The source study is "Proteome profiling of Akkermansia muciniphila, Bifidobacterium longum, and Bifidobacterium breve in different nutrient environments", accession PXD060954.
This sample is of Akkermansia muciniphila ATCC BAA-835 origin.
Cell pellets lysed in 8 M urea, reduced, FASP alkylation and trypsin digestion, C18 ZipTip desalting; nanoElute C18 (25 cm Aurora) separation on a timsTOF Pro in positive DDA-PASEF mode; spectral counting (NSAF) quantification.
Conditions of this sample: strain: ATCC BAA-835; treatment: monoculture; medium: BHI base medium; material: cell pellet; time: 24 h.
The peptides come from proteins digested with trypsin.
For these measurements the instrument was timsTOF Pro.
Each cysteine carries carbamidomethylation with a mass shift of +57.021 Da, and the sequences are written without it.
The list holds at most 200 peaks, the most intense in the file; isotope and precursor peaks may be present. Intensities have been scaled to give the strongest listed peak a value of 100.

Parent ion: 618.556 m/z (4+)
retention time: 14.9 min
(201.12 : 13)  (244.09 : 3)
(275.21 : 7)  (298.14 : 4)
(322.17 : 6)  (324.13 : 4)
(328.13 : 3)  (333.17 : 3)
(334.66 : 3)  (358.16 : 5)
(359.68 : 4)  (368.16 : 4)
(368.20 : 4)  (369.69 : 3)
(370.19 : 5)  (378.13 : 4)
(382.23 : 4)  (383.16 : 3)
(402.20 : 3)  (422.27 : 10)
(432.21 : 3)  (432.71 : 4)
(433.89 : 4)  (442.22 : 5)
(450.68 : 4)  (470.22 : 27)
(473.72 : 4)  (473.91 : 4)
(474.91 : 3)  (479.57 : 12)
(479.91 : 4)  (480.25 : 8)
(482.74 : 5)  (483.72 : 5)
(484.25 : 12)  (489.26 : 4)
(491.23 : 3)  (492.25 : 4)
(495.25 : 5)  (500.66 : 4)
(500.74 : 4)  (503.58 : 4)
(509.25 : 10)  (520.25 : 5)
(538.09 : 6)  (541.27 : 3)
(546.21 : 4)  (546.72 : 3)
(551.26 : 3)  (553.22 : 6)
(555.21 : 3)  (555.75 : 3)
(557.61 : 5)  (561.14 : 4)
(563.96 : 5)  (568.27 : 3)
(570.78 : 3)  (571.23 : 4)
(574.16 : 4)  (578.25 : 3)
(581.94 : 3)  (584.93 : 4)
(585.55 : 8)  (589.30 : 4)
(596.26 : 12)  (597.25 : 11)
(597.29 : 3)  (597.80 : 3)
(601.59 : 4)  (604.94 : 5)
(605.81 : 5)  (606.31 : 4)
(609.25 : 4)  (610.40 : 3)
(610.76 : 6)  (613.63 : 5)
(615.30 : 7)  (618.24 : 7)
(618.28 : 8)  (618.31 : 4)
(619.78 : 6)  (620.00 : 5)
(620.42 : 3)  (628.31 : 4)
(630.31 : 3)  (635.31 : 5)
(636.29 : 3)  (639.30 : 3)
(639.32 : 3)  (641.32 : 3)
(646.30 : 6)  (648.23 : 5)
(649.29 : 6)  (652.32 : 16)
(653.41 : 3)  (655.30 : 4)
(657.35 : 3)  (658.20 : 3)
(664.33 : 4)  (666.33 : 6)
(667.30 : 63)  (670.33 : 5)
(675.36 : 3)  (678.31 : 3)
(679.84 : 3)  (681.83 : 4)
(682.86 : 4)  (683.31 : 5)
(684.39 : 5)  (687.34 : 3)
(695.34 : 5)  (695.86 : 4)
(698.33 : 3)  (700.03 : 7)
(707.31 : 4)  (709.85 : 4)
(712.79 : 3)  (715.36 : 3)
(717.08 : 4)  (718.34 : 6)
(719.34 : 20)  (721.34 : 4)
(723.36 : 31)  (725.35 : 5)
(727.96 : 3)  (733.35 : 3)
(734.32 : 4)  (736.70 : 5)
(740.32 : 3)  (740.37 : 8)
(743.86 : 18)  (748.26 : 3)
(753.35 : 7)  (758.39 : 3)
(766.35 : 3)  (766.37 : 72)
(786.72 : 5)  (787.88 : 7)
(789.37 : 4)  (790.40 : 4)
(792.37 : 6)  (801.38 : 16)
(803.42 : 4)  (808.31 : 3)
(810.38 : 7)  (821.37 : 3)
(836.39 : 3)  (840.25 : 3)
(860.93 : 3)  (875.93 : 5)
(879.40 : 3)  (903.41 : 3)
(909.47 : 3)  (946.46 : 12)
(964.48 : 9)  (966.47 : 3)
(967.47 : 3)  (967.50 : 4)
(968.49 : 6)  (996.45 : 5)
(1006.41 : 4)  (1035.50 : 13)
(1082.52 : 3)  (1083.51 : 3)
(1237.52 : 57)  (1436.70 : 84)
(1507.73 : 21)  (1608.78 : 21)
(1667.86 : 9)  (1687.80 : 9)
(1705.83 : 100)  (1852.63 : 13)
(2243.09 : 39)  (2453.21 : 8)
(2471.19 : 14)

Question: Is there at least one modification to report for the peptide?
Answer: None.

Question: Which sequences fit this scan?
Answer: DIETHAVPTAPEKDPFADDFKK
Posterior probability: 99%

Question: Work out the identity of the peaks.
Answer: 1705.83 y15, 1436.70 y12, 766.37 b7, 667.30 b6, 2243.09 y20, 723.36 y6, 470.22 internal-PEKD, 1608.78 y14, 1507.73 y13, 743.86 b14-H2O 2+, 652.32 y5, 801.38 b15 2+, 2471.19 precursor, 1035.50 b10, 201.12 a2, 479.57 y12 3+, 596.26 b5, 946.46 b9-H2O, 484.25 y8 2+, 422.27 y3, 509.25 b10-H2O 2+, 1687.80 y15-H2O, 964.48 b9, 275.21 y2, 792.37 b15-H2O 2+, 649.29 b6-H2O, 695.34 b13 2+, 358.16 b3, 670.33 y11 2+, 635.31 y5-NH3, 605.81 y10 2+, 482.74 b9 2+, 479.91 y12 3+ iso1, 709.85 y12-H2O 2+, 378.13 internal-DDF, 967.50 y8, 606.31 y10 2+ iso1, 432.21 b8 2+, 597.29 y10-NH3 2+, 568.27 a5, 578.25 b5-H2O, 1082.52 y9